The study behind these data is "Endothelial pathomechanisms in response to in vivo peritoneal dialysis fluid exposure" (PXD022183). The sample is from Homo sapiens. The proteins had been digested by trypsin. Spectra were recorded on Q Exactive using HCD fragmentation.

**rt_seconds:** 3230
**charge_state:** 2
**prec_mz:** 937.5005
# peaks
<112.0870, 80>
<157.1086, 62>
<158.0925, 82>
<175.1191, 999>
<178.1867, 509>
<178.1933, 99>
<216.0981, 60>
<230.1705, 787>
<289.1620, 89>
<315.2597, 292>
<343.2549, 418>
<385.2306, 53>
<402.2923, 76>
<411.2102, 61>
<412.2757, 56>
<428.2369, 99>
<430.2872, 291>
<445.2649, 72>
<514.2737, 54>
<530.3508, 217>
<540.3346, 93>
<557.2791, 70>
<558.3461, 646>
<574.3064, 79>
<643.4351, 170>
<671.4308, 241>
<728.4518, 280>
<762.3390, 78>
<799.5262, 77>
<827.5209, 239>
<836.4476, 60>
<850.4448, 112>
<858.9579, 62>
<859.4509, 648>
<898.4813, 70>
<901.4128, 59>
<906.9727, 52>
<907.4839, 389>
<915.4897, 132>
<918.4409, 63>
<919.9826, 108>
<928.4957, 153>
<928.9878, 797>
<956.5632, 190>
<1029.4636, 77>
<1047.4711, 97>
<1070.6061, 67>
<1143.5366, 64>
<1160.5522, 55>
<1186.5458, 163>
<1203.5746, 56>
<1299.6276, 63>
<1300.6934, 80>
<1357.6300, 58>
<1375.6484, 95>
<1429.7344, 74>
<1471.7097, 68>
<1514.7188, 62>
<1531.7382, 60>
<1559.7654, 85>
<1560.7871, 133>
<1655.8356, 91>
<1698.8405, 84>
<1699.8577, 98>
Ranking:
#1 [+229.1629]-LSQIGVENTEENRR - confident, 99%
Mods: a TMT 6/10/11-plex tag on the N-terminus | Formula: C74[13C]4H133N24[15N]O28 | Monoisotopic mass: 1872.9856 Da | Error: +0.4 ppm | Backbone bonds with an ion: 11 of 13 | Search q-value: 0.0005 | Protein: Fructose-bisphosphate aldolase C (ALDOC, P09972) | Protein positions: 44-57 | Protein's organism: Homo sapiens
Interpreted peaks: 112.09 = imm(R-NH3); 157.11 = y1-H2O; 158.09 = y1-NH3; 175.12 = y1; 216.10 = int(SQ); 230.17 = intact tag; 315.26 = a1; 343.25 = b1; 402.29 = a2; 412.28 = b2-H2O; 428.24 = y3-NH3; 430.29 = b2; 445.26 = y3; 530.35 = a3; 540.33 = b3-H2O; 557.28 = y4-NH3; 558.35 = b3; 574.31 = y4; 643.44 = a4; 671.43 = b4; 728.45 = b5; 799.53 = a6; 827.52 = b6; 850.44 = b13^2; 901.41 = y7-NH3; 918.44 = y7; 928.50 = precursor-H2O^2; 928.99 = precursor-NH3^2; 956.56 = b7; 1029.46 = y8-H2O; 1070.61 = b8; 1186.55 = y10-NH3; 1203.57 = y10; 1299.63 = y11-NH3; 1300.69 = b10; 1429.73 = b11; 1514.72 = y13-NH3; 1531.74 = y13